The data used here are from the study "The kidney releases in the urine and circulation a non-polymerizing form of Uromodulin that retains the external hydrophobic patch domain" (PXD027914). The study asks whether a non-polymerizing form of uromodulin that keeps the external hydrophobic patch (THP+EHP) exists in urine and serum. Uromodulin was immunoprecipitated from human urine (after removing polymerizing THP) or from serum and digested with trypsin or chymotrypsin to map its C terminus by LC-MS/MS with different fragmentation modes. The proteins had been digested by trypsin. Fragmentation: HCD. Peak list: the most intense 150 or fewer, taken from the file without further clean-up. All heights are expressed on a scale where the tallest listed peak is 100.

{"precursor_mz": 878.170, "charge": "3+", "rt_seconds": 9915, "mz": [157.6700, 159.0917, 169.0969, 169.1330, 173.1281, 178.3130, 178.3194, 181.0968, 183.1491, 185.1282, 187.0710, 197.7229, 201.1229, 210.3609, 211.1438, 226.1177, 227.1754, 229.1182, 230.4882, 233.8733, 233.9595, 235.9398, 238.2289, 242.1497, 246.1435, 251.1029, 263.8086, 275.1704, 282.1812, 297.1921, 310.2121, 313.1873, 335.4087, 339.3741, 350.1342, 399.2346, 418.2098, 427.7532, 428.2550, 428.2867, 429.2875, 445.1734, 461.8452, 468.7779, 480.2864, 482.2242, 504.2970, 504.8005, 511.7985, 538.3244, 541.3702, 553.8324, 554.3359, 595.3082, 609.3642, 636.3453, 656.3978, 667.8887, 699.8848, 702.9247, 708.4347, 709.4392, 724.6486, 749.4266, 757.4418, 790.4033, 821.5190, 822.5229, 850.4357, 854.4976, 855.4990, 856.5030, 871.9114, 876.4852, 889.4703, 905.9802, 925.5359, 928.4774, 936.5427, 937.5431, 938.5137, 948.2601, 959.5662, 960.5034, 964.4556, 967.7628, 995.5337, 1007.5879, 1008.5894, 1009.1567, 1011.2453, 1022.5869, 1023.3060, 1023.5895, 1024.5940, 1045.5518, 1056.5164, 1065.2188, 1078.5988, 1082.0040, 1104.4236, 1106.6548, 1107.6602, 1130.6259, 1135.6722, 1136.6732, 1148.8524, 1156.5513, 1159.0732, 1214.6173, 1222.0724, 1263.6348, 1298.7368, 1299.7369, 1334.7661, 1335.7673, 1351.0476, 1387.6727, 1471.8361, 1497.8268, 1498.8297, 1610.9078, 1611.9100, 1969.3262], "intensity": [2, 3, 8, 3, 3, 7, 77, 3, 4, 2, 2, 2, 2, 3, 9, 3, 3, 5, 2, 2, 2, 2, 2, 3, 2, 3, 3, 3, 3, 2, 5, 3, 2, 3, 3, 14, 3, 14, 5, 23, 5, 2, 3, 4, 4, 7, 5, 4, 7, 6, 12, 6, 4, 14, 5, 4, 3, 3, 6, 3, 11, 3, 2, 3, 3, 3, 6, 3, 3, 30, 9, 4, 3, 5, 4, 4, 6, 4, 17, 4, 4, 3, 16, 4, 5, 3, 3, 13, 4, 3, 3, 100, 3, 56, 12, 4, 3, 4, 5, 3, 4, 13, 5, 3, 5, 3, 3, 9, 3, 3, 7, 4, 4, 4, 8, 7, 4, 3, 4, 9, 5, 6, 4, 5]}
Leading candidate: NKGVPLVLDAVIDYLPAPTDIPAIK, confident
PTMs: none | Elemental formula: C123H202N28O35 | Monoisotopic mass: 2631.4887 Da | Matched intensity: 64% | Bond coverage: 16 of 24 | Order not shown by the fragments: N1-V4, P5-L6, I12-D13, P22-K25
Peak identities: 169.0969 -> int(PA); 183.1491 -> int(PL-CO); 185.1282 -> int(AI); 187.0710 -> int(DA); 201.1229 -> int(LD-CO); 211.1438 -> int(PL); 226.1177 -> b2-NH3+; 229.1182 -> int(LD); 282.1812 -> int(LPA); 310.2121 -> int(VPL); 399.2346 -> b4+; 427.7532 -> y8++; 428.2550 -> y8++ isotope; 428.2867 -> y4+; 429.2875 -> y4+ isotope; 468.7779 -> b9++; 482.2242 -> int(PAPTD); 504.2970 -> b10++; 504.8005 -> b10++ isotope; 511.7985 -> y10++; 538.3244 -> int(PLVLD); 541.3702 -> y5+; 553.8324 -> b11++; 554.3359 -> b11++ isotope; 595.3082 -> int(PAPTDI); 609.3642 -> b6+; 656.3978 -> y6+; 667.8887 -> b13++; 708.4347 -> b7+; 709.4392 -> b7+ isotope; 749.4266 -> b14++; 757.4418 -> y7+; 821.5190 -> b8+; 822.5229 -> b8+ isotope; 854.4976 -> y8+; 855.4990 -> y8+ isotope; 856.5030 -> y8+ 2nd isotope; 925.5359 -> y9+; 936.5427 -> b9+; 937.5431 -> b9+ isotope; 1007.5879 -> b10+; 1008.5894 -> b10+ isotope; 1022.5869 -> y10+; 1023.5895 -> y10+ isotope; 1024.5940 -> y10+ 2nd isotope; 1106.6548 -> b11+; 1107.6602 -> b11+ isotope; 1135.6722 -> y11+; 1136.6732 -> y11+ isotope; 1298.7368 -> y12+; 1299.7369 -> y12+ isotope; 1334.7661 -> b13+; 1335.7673 -> b13+ isotope; 1497.8268 -> b14+; 1498.8297 -> b14+ isotope; 1610.9078 -> b15+; 1611.9100 -> b15+ isotope